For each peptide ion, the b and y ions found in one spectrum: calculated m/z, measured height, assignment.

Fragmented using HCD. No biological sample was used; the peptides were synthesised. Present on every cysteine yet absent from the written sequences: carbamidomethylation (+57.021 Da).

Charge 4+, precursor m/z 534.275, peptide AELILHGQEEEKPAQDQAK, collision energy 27
147.113:1.9 y1
201.087:31.7 b2
218.150:1.0 y2
314.171:6.1 b3
346.208:1.3 y3
379.196:4.5 y7 2+
427.255:0.7 b4
443.243:1.5 y8 2+
461.235:0.9 y4
507.764:3.6 y9 2+
532.253:12.0 y14 3+
569.948:24.0 y15 3+
572.286:1.8 y10 2+
589.294:1.1 y5
607.643:25.1 y16 3+
636.807:1.3 y11 2+
645.337:100.0 y17 3+
688.352:16.2 y18 3+
689.354:4.0 b12 2+
700.836:1.0 y12 2+
729.347:10.1 y13 2+
757.384:10.7 y7
797.876:8.7 y14 2+
854.418:7.0 y15 2+
894.942:0.9 b16 2+

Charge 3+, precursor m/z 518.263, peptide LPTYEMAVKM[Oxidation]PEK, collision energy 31
147.113:61.0 y1
211.144:44.8 b2
373.208:19.3 y3
409.726:6.0 y7 2+
475.246:22.2 y8 2+
520.244:11.0 y4
539.767:11.4 y9 2+
621.299:47.7 y10 2+
648.339:24.8 y5
671.823:84.1 y11 2+
720.349:100.0 y12 2+
747.407:11.4 y6
818.444:18.3 y7
949.485:11.5 y8
1078.527:11.0 y9

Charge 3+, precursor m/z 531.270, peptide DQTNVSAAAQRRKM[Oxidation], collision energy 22
166.053:0.4 y1
244.093:40.0 b2
345.140:6.3 b3
403.227:0.4 y6 2+
438.745:0.9 y7 2+
450.249:1.3 y3
459.183:1.8 b4
474.264:2.5 y8 2+
517.780:29.6 y9 2+
558.252:3.9 b5
567.314:14.0 y10 2+
624.336:31.1 y11 2+
645.284:0.2 b6
674.859:100.0 y12 2+
713.879:0.5 b13 2+

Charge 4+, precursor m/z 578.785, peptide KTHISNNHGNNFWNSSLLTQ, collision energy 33
147.076:100.0 y1
230.150:2.2 b2
248.124:58.4 y2
361.208:6.1 y3
367.209:4.3 b3
368.516:0.8 b10 3+
406.531:3.5 b11 3+
455.553:2.1 b12 3+
466.738:2.3 b8 2+
474.292:1.6 y4
480.293:5.0 b4
495.249:3.2 b9 2+
517.580:3.6 b13 3+
552.271:7.0 b10 2+
555.594:3.4 b14 3+
561.324:1.4 y5
584.605:2.3 b15 3+
609.292:55.5 b11 2+
648.356:2.1 y6
681.368:1.3 b6
682.826:61.9 b12 2+
775.866:14.8 b13 2+
795.411:3.0 b7
832.887:9.2 b14 2+
876.404:3.4 b15 2+
919.919:5.0 b16 2+
976.462:4.8 b17 2+

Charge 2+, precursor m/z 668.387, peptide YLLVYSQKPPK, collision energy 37
147.113:8.4 y1
244.166:23.0 y2
277.155:84.5 b2
341.218:100.0 y3
342.706:1.0 y6 2+
390.239:17.7 b3
424.237:4.4 y7 2+
469.313:8.2 y4
473.771:2.4 y8 2+
489.307:1.3 b4
530.313:1.3 y9 2+
597.372:2.4 y5
684.404:14.0 y6
847.467:24.3 y7
946.536:13.0 y8
1059.620:8.4 y9
1172.704:0.8 y10